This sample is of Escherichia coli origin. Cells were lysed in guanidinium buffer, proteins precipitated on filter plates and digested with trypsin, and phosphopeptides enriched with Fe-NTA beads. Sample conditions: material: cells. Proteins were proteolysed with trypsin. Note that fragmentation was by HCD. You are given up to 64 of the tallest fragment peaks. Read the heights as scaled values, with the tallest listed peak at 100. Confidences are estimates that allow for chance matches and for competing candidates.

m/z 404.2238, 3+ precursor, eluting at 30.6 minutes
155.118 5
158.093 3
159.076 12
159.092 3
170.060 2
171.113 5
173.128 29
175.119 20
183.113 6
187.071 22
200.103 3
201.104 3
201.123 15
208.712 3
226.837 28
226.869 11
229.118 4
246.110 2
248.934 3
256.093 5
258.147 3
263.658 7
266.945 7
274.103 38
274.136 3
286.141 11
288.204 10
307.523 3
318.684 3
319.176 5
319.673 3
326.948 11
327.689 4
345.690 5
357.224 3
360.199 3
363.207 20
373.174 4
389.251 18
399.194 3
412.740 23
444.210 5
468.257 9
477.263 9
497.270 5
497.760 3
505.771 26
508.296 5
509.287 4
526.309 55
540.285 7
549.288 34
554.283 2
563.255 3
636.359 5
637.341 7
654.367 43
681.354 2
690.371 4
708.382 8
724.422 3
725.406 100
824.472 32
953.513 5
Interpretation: LSGEVAQHTLR 99%
Elemental formula: C51H87N17O17
Calculated mass: 1209.6466 Da
Mass error: +2.5 ppm
Matched intensity: 83%
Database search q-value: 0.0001
Residues whose order the peaks leave open: none
Assignments: 175.119 y1 +R | 288.204 y2 +L | 389.251 y3 +T | 526.309 y4 +H | 263.658 y4^2+ | 654.367 y5 +Q | 327.689 y5^2+ | 725.406 y6 +A | 363.207 y6^2+ | 824.472 y7 +V | 412.740 y7^2+ | 953.513 y8 +E | 477.263 y8^2+ | 505.771 y9^2+ +G | 549.288 y10^2+ +S | 201.123 b2 +LS | 258.147 b3 +G | 158.093 y1-NH3 | 508.296 y4-H2O | 509.287 y4-NH3 | 636.359 y5-H2O | 637.341 y5-NH3 | 318.684 y5-H2O^2+ | 319.176 y5-NH3^2+ | 708.382 y6-NH3 | 468.257 y8-H2O^2+ | 540.285 y10-H2O^2+ | 183.113 b2-H2O | 173.128 a2 | 159.076 int(GE-CO) | 171.113 int(VA) | 187.071 int(GE) | 200.103 int(AQ) | 229.118 int(EV) | 256.093 int(SGE-H2O) | 274.103 int(SGE) | 286.141 int(GEV) | 373.174 int(SGEV)